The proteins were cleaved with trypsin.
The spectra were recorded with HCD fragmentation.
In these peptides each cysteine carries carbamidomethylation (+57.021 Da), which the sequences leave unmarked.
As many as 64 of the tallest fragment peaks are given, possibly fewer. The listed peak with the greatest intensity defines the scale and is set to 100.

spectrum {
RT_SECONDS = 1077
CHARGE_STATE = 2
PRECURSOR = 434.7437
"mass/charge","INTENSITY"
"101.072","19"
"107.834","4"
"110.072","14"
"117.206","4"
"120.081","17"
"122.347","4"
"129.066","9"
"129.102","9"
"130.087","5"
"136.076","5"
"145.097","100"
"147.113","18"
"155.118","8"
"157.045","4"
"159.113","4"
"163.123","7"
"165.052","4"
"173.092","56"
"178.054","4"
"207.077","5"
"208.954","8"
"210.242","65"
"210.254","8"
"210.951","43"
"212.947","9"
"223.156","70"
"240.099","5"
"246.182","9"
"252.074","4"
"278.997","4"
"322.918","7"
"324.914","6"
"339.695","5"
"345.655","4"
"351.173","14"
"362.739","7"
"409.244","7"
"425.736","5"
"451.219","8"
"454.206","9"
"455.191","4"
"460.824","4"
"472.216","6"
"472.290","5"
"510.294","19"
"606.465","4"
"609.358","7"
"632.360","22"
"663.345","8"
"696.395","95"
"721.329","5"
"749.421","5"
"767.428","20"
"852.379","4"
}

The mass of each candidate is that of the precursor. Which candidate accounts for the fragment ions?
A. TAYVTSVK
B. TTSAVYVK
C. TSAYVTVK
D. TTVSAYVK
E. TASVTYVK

The peptide is TASVTYVK (E). Matched b and y ions: 5 for A, 4 for B, 4 for C, 4 for D and 8 for E.

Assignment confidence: 0.99
Ions assigned: 145.097 [a_2], 696.395 [y_6], 173.092 [b_2], 767.428 [y_7], 510.294 [y_4], 147.113 [y_1], 129.102 [y_1-H2O], 246.182 [y_2], 451.219 [SVTY internal], 609.358 [y_5], 409.244 [y_3], 749.421 [y_7-H2O], 136.076 [imm(Y)], 130.087 [y_1-NH3], 339.695 [y_6-H2O 2+], 425.736 [precursor-H2O 2+]